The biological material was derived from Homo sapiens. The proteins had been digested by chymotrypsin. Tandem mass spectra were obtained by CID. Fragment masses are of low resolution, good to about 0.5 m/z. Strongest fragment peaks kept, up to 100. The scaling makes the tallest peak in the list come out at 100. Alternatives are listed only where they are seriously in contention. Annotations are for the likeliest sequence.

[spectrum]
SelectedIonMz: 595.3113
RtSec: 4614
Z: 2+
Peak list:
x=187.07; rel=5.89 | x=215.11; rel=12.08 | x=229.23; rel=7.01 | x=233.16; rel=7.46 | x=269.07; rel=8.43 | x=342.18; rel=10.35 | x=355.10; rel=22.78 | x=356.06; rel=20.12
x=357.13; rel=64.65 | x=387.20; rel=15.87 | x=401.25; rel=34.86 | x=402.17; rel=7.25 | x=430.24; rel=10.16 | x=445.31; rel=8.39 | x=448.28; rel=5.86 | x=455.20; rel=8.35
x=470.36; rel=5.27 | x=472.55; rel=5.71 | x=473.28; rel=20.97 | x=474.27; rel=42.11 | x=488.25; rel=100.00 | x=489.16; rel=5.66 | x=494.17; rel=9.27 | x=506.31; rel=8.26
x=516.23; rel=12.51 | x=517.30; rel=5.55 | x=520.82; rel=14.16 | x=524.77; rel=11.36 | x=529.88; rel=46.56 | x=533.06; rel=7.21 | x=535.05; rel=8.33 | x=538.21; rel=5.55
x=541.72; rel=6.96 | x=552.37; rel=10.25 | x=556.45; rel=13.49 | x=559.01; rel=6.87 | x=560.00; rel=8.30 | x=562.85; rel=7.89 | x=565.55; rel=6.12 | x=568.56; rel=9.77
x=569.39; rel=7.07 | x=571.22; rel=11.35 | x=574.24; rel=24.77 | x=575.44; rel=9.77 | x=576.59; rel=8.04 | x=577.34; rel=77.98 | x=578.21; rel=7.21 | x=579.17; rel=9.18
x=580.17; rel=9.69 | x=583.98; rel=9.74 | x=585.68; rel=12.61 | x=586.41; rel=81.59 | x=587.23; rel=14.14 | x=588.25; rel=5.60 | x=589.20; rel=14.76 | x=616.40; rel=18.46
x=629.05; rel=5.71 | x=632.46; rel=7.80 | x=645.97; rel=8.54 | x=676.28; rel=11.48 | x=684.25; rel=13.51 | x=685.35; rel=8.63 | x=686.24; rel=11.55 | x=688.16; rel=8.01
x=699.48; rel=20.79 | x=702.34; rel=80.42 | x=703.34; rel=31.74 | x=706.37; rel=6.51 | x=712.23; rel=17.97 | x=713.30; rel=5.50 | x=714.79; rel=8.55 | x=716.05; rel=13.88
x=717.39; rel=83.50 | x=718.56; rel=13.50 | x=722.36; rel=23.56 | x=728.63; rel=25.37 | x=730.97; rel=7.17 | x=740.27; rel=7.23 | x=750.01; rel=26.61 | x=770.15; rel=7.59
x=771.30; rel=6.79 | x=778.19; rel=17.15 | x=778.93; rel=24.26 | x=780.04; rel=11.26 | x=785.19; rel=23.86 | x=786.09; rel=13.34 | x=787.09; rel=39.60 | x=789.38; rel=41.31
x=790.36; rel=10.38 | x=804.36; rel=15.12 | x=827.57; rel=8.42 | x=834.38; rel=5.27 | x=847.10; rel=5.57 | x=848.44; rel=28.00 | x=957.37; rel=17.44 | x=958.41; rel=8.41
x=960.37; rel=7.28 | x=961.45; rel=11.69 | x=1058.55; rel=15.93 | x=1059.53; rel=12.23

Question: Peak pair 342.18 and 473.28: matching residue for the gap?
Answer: With a residue mass of 131.04, methionine (M) matches the gap of 131.10.

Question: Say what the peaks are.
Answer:
215.11  a2 or y2-H2O
233.16  y2
342.18  b3
401.25  y4
402.17  y4 M+1
445.31  a4
455.20  b4-H2O
470.36  y5-H2O
473.28  b4
488.25  y5
489.16  y5 M+1
574.24  b5
575.44  b5 M+1
586.41  prec-H2O++
616.40  y6
684.25  b6-H2O
702.34  b6
703.34  b6 M+1
717.39  y7
718.56  y7 M+1
789.38  b7
790.36  b7 M+1
848.44  y8
1058.55  b10
1059.53  b10 M+1

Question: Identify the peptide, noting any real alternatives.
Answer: EIVMTQSPATL [confident]

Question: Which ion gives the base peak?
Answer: You are looking at y5 at m/z 488.25, which corresponds to the last 5 residues (SPATL), charge 1+.

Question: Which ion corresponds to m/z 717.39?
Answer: m/z 717.39 is y7: the last 7 residues (TQSPATL), charge 1+.